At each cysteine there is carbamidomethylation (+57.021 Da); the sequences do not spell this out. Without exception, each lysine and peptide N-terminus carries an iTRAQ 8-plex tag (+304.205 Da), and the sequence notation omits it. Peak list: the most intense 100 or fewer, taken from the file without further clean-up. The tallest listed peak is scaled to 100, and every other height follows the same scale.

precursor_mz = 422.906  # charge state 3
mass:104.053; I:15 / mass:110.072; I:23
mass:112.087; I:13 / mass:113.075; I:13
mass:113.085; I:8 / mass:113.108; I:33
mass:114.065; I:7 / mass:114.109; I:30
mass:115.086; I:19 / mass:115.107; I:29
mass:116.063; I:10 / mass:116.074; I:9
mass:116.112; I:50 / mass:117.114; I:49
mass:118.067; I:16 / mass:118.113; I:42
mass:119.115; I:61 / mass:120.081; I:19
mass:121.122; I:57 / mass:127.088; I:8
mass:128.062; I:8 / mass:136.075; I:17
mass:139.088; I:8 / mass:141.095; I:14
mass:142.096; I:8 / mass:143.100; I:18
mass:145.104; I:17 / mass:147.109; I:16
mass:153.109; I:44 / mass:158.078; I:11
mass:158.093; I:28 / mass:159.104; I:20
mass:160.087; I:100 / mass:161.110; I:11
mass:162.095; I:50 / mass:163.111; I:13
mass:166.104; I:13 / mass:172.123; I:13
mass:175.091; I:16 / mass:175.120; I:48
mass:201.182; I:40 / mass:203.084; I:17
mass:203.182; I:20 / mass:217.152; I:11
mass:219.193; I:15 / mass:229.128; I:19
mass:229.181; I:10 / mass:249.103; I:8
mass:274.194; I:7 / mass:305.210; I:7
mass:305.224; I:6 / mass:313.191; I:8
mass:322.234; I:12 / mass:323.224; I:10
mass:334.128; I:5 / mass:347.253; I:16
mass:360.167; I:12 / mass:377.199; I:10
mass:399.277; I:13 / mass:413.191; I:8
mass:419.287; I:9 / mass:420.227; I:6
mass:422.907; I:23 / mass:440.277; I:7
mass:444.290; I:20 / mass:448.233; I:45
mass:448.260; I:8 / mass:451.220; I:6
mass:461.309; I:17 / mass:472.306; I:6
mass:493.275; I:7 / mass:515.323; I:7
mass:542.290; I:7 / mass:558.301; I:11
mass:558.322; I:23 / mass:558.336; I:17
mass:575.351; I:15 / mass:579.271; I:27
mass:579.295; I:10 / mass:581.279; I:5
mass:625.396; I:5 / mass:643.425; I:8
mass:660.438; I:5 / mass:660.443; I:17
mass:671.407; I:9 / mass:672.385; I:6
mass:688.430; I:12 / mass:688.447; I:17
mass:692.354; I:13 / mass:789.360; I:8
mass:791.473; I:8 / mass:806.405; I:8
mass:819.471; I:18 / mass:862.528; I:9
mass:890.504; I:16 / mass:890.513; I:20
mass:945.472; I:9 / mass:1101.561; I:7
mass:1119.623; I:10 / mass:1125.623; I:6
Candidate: RNLMAMAR
ID confidence: high, 99%
Molecular formula: C45[13C]7H95N18[15N]O13S2
Calculated mass: 1265.7003 Da
Share of listed intensity explained: 44%
Bond coverage: 6 of 7
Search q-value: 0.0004
From protein: Synaptic vesicle membrane protein VAT-1 homolog (Vat1, Q62465)
Protein positions: 309-316
Residues whose order the peaks leave open: M6-A7
Explained peaks: 104.05 immonium M; 112.09 immonium R-NH3; 113.11 tag reporter; 114.11 tag reporter; 115.11 tag reporter; 116.11 tag reporter; 117.11 tag reporter; 118.11 tag reporter; 119.12 tag reporter; 121.12 tag reporter; 158.09 y1-NH3; 175.12 y1; 229.13 y2-NH3; 305.21 whole tag; 360.17 y3-NH3; 377.20 y3; 422.91 precursor 3+; 448.23 y4; 461.31 b1; 558.34 b2-NH3; 575.35 b2; 579.27 y5; 660.44 a3; 671.41 b3-NH3; 688.45 b3; 692.35 y6; 789.36 y7-NH3; 806.41 y7; 819.47 b4; 890.51 b5

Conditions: Species sampled: Mus musculus. The sample: material: cultured fibroblast cells; time: 24 h treatment; medium: DMEM with 10% fetal bovine serum; mixed in run: normal NIH-3T3 and Ras-transformed NIH-3T3 cells treated with vehicle (DMSO), geldanamycin, PU-H71 or pochoxime A. For digestion, trypsin was used. Mass spectrometer: TripleTOF 5600.